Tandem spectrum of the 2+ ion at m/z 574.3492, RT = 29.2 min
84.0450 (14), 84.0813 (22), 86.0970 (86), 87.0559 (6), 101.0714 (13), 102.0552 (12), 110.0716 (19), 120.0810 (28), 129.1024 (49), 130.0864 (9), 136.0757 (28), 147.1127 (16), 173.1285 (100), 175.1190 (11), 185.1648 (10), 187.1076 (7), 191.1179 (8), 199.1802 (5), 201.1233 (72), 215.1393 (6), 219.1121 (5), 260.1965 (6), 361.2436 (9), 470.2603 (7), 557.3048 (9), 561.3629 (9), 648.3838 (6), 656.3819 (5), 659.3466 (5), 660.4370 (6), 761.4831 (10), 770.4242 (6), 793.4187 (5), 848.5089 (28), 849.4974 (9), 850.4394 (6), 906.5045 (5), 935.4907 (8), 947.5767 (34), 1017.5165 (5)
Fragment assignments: 147.11 is y1, 260.20 is y2, 361.24 is y3, 561.36 is y5, 761.48 is y7, 848.51 is y8, 947.58 is y9, 201.12 is b2, 129.10 is y1-18, 130.09 is y1-17, 470.26 is b5-18, 173.13 is a2, 187.11 is internal VS, 215.14 is internal TL, 84.08 is Imm-K-17, 86.10 is Imm-L/I
First choice: TVVSTVTVTLK
Estimated confidence: 99%
Alternative assignments: none in contention
Mods: none
Molecular formula: C51H94N12O17
Theoretical neutral mass: 1146.6860 Da
Matched intensity: 67%
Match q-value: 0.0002
Order not shown by the fragments: T1-V2, T5-V6, T7-V8

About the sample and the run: The sample was sourced from Pocillopora acuta. Conditions of this sample: material: whole larvae (pool of 10); time: planula larva. Protease for the digest: trypsin. Spectra were recorded on Q Exactive HF using HCD fragmentation.